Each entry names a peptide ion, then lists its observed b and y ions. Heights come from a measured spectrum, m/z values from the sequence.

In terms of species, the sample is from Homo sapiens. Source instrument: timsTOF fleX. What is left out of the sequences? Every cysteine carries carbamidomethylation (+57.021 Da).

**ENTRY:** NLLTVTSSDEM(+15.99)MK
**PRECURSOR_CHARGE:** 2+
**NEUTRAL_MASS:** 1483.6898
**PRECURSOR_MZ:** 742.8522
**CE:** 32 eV
         m/z          int   assignment
--------------------------------------
    541.3344           41           b5
    554.2313          100           y4
    642.3821           42           b6
    669.2582           11           y5
    729.4141           27           b7
    756.2903           62           y6
    843.3223           27           y7
    944.3699           65           y8
   1060.5157           44          b10
   1144.4861           31          y10
   1257.5701           34          y11

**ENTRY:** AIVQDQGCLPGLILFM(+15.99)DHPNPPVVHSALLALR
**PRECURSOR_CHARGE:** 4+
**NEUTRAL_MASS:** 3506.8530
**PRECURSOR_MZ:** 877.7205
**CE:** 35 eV
         m/z          int   assignment
--------------------------------------
    412.2554           86           b4
    440.7718          100        y8^2+
    490.3060           37        y9^2+
    527.2824           65           b5
    655.3409           57           b6
    693.9144           67       y13^2+
    712.3624           47           b7
    742.4408           54       y14^2+
    743.4774           47           y7
    872.3931           45           b8
    880.5363           20           y8
    942.0015           53       y17^2+
    985.4772           39           b9
   1078.6731           30          y10
   1082.5299           59          b10
   1118.5481           42       b20^2+
   1128.6198           62       y20^2+
   1262.1989           92       y23^2+
   1272.7787           10          y12
   1483.8744           35          y14

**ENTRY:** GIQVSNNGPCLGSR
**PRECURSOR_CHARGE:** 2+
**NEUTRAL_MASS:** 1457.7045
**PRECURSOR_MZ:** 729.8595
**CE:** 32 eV
         m/z          int   assignment
--------------------------------------
    319.1725          100           y3
    485.2718           92           b5
    689.3399           50           y6
    746.3614           77           y7
    770.3792           79           b8
   1061.4792           52          y10